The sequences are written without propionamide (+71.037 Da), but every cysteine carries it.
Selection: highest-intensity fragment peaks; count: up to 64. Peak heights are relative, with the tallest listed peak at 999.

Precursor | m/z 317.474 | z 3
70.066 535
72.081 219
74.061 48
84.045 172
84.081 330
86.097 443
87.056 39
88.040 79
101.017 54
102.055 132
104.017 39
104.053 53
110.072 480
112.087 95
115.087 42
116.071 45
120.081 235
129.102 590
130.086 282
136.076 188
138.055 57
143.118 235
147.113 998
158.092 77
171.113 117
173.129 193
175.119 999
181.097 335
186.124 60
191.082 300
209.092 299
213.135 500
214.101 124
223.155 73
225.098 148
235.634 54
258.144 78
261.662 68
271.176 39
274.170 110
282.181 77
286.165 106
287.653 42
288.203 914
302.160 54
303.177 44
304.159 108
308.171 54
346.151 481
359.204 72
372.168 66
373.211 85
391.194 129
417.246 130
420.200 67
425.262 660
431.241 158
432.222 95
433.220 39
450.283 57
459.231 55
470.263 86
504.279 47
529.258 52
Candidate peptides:
1. SHFECEK | 25%
Observed mass: 949.400 Da
Fragment ions:
147.113	y1
129.102	y1-H2O
110.072	imm(H)
84.081	imm(K-NH3)
130.086	y1-NH3
120.081	imm(F)
84.045	imm(E-H2O)
225.098	b2
102.055	imm(E)
258.144	y2-H2O
372.168	b3
74.061	y1++

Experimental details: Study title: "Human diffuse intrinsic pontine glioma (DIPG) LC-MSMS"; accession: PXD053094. Sample organism: Homo sapiens. Sample conditions: material: anti-Flag immunoprecipitate from whole-cell lysate; extract: Flag affinity pull-down, SDS-PAGE gel bands. Cleavage enzyme: trypsin. The peptide ions were fragmented by HCD; the mass spectrometer was Q Exactive HF.